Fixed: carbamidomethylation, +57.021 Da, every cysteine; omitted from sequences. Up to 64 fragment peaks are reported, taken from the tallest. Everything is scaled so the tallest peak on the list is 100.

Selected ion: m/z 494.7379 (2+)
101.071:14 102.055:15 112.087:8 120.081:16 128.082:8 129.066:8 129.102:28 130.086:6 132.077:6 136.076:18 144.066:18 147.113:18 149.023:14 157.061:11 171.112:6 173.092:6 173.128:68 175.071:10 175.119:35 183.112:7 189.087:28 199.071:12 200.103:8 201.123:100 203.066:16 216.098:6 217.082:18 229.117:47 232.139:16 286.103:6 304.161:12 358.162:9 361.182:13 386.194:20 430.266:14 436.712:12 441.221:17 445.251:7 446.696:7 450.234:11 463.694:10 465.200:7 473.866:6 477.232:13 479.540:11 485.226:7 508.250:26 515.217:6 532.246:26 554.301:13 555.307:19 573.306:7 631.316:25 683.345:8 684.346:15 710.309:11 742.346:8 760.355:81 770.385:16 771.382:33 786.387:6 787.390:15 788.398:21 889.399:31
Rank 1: VEEVNNER
Estimated probability: 0.99
Formula: C39H65N13O17
Theoretical neutral mass: 987.4621 Da
Precursor error: -0.9 ppm
Cleavages seen: 6 of 7
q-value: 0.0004
Stretches of unproven order: none
Fragment matches:
| m/z | ion |
|---|---|
| 175.119 | y1 |
| 304.161 | y2 |
| 532.246 | y4 |
| 631.316 | y5 |
| 760.355 | y6 |
| 889.399 | y7 |
| 229.117 | b2 |
| 358.162 | b3 |
| 515.217 | y4-NH3 |
| 742.346 | y6-H2O |
| 201.123 | a2 |
| 102.055 | imm. E |
| 112.087 | imm. R-NH3 |

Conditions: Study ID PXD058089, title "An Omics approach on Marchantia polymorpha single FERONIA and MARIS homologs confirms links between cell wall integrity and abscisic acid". Organism: Marchantia polymorpha. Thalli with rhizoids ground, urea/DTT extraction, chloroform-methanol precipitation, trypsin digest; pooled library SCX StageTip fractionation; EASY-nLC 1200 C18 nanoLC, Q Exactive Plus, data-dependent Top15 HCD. Experimental condition: run type: fraction series; material: thallus with rhizoids; pooled conditions: Tak-1, Tak-2, Mpfer-1, Mpmri-1; extract: strong cation exchange fractionation; fraction: SCX fraction 5. The proteins underwent trypsin digestion. How were the spectra acquired? On Q Exactive Plus, using HCD.